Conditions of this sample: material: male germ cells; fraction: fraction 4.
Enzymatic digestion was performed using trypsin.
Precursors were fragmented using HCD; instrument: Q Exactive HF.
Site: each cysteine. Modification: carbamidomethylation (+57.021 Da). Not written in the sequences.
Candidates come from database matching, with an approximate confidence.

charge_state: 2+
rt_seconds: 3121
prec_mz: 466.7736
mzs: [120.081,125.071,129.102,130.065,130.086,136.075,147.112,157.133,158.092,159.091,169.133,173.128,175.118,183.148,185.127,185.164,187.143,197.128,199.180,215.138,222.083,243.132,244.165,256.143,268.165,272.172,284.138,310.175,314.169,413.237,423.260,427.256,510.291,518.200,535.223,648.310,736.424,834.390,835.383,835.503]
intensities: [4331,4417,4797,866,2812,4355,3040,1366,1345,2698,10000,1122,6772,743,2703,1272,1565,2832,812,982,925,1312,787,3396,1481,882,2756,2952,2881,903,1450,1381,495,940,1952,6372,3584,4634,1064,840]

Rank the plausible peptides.
PVALELYK
Assignment confidence: firm

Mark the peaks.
[(129.10, "y1-18"), (130.09, "y1-17"), (136.08, "imm Y"), (147.11, "y1"), (169.13, "a2"), (197.13, "b2"), (268.17, "b3"), (310.18, "y2"), (314.17, "int(ALE)"), (413.24, "int(VALE)"), (423.26, "y3"), (427.26, "int(ALEL)"), (510.29, "b5"), (736.42, "y6")]